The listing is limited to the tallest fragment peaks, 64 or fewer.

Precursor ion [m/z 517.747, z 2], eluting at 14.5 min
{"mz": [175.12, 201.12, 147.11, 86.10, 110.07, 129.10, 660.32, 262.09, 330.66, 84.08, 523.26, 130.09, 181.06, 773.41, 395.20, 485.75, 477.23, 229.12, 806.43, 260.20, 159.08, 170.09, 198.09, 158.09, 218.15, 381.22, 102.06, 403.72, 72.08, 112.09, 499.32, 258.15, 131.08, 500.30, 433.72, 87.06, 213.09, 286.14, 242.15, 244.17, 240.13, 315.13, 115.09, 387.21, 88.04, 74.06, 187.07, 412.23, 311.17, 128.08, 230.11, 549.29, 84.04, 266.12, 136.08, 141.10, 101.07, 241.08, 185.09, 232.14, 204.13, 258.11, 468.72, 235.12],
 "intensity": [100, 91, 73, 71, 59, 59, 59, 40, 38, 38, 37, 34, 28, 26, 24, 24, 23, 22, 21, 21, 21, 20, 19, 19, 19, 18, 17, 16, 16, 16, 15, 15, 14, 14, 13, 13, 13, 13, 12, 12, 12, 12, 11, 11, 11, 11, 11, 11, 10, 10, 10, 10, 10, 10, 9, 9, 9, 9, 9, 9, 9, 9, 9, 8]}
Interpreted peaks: imm. Q-NH3 84.04 | imm. L/I 86.10 | a1+ 87.06 | imm. Q 101.07 | imm. H 110.07 | imm. R-NH3 112.09 | imm. Y 136.08 | y1-NH3+ 158.09 | y1+ 175.12 | b2-CH4SO+ 198.09 | y2+ 232.14 | b2+ 262.09 | b3-CH4SO+ 311.17 | y5++ 330.66 | y6++ 387.21 | y3+ 395.20 | p-CH4SO++ 485.75 | y4+ 523.26 | y5+ 660.32 | y6+ 773.41
Putative IDs:
  NM(ox)LHQYGR (confidence 99%)
Calculated monoisotopic mass: 1033.4763 Da | Intensity explained: 42% | Protein's organism: Caenorhabditis elegans | Order not shown by the fragments: N1-M2

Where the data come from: The study covers Caenorhabditis elegans and Homo sapiens. Digestion protease: trypsin. Spectra were acquired by HCD fragmentation; the instrument was Q Exactive HF.